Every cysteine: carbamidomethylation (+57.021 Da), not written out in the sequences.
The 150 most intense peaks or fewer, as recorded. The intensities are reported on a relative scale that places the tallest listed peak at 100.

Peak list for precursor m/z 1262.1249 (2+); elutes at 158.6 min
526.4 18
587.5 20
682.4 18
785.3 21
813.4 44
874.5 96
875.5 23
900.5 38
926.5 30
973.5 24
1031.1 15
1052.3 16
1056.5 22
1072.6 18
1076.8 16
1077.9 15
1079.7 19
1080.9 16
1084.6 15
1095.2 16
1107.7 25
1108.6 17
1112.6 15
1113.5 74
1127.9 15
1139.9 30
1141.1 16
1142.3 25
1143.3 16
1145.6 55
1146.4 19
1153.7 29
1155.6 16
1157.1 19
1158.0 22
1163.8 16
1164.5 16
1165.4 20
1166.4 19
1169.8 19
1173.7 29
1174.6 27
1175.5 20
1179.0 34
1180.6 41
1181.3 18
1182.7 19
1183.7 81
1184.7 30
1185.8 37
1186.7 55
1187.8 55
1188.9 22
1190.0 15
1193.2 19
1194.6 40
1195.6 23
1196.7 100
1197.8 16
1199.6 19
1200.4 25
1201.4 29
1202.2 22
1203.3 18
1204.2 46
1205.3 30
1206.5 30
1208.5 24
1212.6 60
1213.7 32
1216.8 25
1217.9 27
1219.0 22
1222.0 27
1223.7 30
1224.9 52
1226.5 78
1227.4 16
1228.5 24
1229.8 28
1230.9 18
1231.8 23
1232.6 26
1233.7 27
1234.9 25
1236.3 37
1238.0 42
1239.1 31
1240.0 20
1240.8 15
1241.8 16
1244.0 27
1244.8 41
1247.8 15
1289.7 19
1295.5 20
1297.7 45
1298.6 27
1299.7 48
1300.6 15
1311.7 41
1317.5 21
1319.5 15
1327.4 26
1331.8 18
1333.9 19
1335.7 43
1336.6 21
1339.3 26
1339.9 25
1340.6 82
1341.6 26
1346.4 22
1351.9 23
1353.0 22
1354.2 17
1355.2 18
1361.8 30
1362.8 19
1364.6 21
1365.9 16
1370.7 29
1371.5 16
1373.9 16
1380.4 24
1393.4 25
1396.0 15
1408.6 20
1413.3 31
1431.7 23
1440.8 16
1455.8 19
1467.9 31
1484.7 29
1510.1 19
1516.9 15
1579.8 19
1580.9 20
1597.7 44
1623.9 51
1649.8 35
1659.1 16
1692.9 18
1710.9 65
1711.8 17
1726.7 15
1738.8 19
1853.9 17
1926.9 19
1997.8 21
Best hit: [Gln->pyro-Glu]-QVVNICDDEGLNPIVSEEQIRL
How sure: 0.90
PTMs: cyclisation to pyroglutamate on the N-terminus | Elemental formula: C107H175N29O39S | Calculated mass: 2522.2323 Da | Explained intensity: 22%
Identified fragments:
1196.7 b21²⁺
874.5 y7
1340.6 b12
1183.7 y10
1226.5 b11
1113.5 b10
1297.7 y11
1649.8 b15
1467.9 y13
1184.7 y10+i
1298.6 y11+i
1341.6 b12+i
1107.7 y19²⁺
1208.5 b11-H2O
973.5 y8
875.5 y7+i
1056.5 b9
1580.9 y14-NH3+i
1157.1 y20²⁺
1579.8 y14-NH3
1227.4 b11+i

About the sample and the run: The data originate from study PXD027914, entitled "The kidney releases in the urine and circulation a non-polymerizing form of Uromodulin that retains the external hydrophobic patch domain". The sample was taken from Homo sapiens. The sample: method: Orbitrap Fusion Lumos, chymotrypsin digest, CID. Protein cleavage by chymotrypsin. Frag. method: CID. Fragment m/z values are accurate only to about 0.5.